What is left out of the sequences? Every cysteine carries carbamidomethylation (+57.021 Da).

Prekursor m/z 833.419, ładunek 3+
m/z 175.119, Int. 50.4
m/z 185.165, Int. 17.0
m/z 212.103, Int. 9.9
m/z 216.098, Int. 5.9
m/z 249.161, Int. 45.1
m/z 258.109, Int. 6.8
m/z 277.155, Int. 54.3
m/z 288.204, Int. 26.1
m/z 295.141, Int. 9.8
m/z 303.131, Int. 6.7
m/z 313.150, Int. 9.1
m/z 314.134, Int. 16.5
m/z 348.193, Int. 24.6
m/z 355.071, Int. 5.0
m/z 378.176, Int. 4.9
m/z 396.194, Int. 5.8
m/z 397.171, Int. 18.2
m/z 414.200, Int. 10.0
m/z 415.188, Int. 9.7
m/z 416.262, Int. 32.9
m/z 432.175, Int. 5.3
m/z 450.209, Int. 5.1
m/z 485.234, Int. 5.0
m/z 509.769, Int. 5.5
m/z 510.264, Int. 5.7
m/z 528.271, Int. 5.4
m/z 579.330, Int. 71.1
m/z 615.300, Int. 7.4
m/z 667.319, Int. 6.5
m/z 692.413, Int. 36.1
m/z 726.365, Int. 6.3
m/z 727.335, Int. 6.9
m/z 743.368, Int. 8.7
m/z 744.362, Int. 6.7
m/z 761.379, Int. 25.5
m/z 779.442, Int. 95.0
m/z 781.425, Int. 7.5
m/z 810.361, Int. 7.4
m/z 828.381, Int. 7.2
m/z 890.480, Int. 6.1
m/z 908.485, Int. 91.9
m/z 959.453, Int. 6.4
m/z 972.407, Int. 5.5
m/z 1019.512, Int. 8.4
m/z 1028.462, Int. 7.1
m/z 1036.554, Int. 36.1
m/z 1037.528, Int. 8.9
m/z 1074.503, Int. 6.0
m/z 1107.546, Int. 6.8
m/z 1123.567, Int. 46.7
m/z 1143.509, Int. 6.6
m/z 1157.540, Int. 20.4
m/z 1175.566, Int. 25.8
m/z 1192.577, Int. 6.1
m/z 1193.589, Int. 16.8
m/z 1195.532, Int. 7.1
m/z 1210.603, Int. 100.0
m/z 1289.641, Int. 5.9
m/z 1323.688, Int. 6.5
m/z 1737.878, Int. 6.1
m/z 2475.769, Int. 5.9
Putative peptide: YLAPNTTPTDTISSQESLYQIR [near certain]
PTMs: none
Chemical formula: C109H172N28O39
Monoisotopic mass: 2497.2336 Da
Intensity explained: 85%
Backbone bonds with an ion: 15 of 21
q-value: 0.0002
Measured neutral mass: 2497.235 Da
Stretches of unproven order: Y1-L2, P4-T7, P8-D10
Peak labels:
175.119 y1+
288.204 y2+
416.262 y3+
579.330 y4+
692.413 y5+
779.442 y6+
908.485 y7+
1036.554 y8+
1123.567 y9+
1210.603 y10+
1323.688 y11+
1737.878 y15+
277.155 b2+
348.193 b3+
761.379 b7+
1074.503 b10+
1175.566 b11+
890.480 y7-H2O+
1019.512 y8-NH3+
509.769 y8-H2O++
510.264 y8-NH3++
1192.577 y10-H2O+
1193.589 y10-NH3+
743.368 b7-H2O+
744.362 b7-NH3+
1157.540 b11-H2O+
249.161 a2+
212.103 int(PN)
216.098 int(NT)
258.109 int(QE)
295.141 int(PNT-H2O)
303.131 int(SSQ)
313.150 int(PNT)
314.134 int(PTD)
414.200 int(PNTT)
432.175 int(SSQE)
528.271 int(PTDTI)
615.300 int(PTDTIS)

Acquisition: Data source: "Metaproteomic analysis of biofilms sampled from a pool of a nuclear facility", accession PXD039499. Recorded for this sample: organism: biofilm bacterial community (Sphingomonas, Caulobacter, Acidovorax); material: biofilm scraped from pool wall; setting: storage pool for radioactive materials in a nuclear facility. Protease: trypsin. Measured on Q Exactive HF.